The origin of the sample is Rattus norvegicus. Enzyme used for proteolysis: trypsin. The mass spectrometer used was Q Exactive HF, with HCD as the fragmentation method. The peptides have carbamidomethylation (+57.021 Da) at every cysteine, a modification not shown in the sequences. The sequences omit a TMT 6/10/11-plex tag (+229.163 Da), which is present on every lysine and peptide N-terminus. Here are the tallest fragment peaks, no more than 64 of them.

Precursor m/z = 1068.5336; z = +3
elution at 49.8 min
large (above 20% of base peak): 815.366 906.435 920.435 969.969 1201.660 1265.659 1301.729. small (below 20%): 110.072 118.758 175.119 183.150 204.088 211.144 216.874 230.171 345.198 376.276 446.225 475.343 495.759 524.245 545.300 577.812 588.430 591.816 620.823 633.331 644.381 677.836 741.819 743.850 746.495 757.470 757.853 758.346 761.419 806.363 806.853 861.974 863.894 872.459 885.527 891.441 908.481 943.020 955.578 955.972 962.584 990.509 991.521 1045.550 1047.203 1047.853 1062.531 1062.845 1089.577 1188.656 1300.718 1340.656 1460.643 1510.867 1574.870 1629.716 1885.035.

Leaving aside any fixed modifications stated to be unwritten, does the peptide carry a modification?
Yes. Modification(s): oxidation on M18.

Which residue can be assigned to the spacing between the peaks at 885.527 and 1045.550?
The two peaks differ by 160.023; this matches cysteine (C) with carbamidomethylation, residue mass 160.031.

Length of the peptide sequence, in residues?
26 residues long.

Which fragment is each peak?
b12++ at 815.366, y11 at 1265.659, y11-CH4SO at 1201.660, b14++ at 920.435, b15++ at 969.969, y14-CH4SO at 1510.867, y14 at 1574.870, b10++ at 677.836, y1 at 175.119, b6 at 885.527, b13++ at 863.894, parent-CH4SO+++ at 1047.203, b4 at 644.381, imm. H at 110.072, b7 at 1045.550, b5 at 757.470, y9-CH4SO at 991.521, y8 at 908.481, b11++ at 757.853, tag ion at 230.171, y11++ at 633.331, b1 at 345.198, b8++ at 591.816, b12-NH3++ at 806.853, int PL at 211.144, y7 at 761.419, parent-NH3+++ at 1062.845, b12 at 1629.716, b12-H2O++ at 806.363, int PL-CO at 183.150, parent-H2O+++ at 1062.531

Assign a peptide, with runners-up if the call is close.
DISVLQCHGDCDPLVPLM[+15.9949]FGSLTVER, 99%